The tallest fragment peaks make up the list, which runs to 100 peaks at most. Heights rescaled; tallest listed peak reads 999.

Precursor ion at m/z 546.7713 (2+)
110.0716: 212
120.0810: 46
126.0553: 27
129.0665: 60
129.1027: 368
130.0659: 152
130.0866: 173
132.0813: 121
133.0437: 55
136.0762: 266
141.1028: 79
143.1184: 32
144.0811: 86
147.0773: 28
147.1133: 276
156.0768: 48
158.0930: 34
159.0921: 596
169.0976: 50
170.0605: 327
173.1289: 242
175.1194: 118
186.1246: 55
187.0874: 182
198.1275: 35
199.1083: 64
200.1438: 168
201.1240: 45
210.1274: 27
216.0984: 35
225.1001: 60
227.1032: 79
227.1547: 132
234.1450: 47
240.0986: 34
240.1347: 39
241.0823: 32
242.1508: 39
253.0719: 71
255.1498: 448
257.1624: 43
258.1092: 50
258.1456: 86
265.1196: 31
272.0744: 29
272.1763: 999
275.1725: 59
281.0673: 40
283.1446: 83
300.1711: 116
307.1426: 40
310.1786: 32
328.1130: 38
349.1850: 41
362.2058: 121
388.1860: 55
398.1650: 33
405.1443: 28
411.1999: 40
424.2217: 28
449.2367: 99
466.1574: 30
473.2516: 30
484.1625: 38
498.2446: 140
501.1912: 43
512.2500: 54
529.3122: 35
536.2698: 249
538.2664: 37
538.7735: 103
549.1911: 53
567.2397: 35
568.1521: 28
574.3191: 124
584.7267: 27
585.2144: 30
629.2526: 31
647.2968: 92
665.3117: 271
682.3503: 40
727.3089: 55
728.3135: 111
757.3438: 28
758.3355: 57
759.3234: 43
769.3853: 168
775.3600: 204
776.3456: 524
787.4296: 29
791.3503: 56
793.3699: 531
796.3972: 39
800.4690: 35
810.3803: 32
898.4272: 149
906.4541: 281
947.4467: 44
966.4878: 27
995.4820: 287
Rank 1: WIQESSSQK
Chance of being right: 99%
Calculated mass: 1091.5247 Da
Error: +3.0 ppm
Order taken from the database: none
Matched peaks: 147.1133 = y1+; 275.1725 = y2+; 362.2058 = y3+; 449.2367 = y4+; 536.2698 = y5+; 665.3117 = y6+; 793.3699 = y7+; 906.4541 = y8+; 300.1711 = b2+; 129.1027 = y1-H2O+; 130.0866 = y1-NH3+; 257.1624 = y2-H2O+; 258.1456 = y2-NH3+; 647.2968 = y6-H2O+; 775.3600 = y7-H2O+; 776.3456 = y7-NH3+; 388.1860 = y7-H2O++; 411.1999 = b3-NH3+; 272.1763 = a2+; 216.0984 = int. SQ; 240.0986 = int. QE-H2O; 242.1508 = int. IQ; 258.1092 = int. QE; 159.0921 = Imm-W

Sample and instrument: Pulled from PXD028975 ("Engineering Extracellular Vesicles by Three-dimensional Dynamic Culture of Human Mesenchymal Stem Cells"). This one is from Homo sapiens. The sample: strain: primary bone marrow mesenchymal stem cells; material: extracellular vesicles from conditioned medium; treatment: 3D dynamic aggregate culture; medium: alpha-MEM with 10% EV-depleted fetal bovine serum; extract: PEG precipitation, S-trap digest, high pH reversed-phase fractionation. Protein digestion was performed with trypsin. The experiment used Q Exactive HF as its mass spectrometer.